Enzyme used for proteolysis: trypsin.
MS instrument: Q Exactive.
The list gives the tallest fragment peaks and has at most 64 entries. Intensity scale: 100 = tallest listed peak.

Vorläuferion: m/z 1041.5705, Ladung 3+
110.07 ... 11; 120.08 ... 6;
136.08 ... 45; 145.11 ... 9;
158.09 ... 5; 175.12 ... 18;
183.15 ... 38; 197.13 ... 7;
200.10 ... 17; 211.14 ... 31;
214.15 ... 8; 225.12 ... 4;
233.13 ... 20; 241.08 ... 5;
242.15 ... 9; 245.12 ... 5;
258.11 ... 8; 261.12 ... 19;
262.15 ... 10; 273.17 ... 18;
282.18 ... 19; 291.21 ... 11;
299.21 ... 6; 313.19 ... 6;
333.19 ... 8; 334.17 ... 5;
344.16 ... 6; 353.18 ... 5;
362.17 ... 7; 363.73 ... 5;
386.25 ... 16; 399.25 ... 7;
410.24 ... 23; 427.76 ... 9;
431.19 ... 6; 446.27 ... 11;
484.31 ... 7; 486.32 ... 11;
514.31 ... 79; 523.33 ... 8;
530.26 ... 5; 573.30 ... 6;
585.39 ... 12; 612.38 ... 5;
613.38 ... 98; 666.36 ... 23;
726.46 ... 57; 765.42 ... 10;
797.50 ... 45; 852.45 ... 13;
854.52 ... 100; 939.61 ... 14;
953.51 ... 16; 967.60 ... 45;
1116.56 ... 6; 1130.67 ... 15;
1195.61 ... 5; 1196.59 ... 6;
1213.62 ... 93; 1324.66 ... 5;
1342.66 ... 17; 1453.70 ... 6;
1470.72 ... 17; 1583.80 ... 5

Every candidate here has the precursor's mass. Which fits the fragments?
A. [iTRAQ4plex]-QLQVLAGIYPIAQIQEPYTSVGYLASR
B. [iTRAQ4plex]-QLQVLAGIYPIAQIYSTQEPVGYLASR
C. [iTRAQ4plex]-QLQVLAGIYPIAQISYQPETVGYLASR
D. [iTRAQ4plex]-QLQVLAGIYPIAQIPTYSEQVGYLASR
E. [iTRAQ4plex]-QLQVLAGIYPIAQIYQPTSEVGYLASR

A.

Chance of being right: 99%
Ions assigned:
- y1+, 175.12
- y2+, 262.15
- y3+, 333.19
- y4+, 446.27
- y6+, 666.36
- y7+, 765.42
- y8+, 852.45
- y9+, 953.51
- y10+, 1116.56
- y11+, 1213.62
- y12+, 1342.66
- y13+, 1470.72
- y14+, 1583.80
- b1+, 273.17
- b2+, 386.25
- b3+, 514.31
- b4+, 613.38
- b5+, 726.46
- b6+, 797.50
- b7+, 854.52
- b8+, 967.60
- b9+, 1130.67
- y1-NH3+, 158.09
- y2-NH3+, 245.12
- y11-H2O+, 1195.61
- y11-NH3+, 1196.59
- y12-H2O+, 1324.66
- y13-NH3+, 1453.70
- a3+, 486.32
- a4+, 585.39
- a8+, 939.61
- internal PI-CO, 183.15
- internal AQ, 200.10
- internal PI, 211.14
- internal LQ-CO, 214.15
- internal YP-CO, 233.13
- internal LQ, 242.15
- internal QE, 258.11
- internal YP, 261.12
- internal PIA, 282.18
- internal IAQ, 313.19
- internal GIY, 334.17
- internal PYT-H2O, 344.16
- internal PYT, 362.17
- internal PIAQ, 410.24
- internal PIAQI, 523.33
- immonium Y, 136.08
- tag ion, 145.11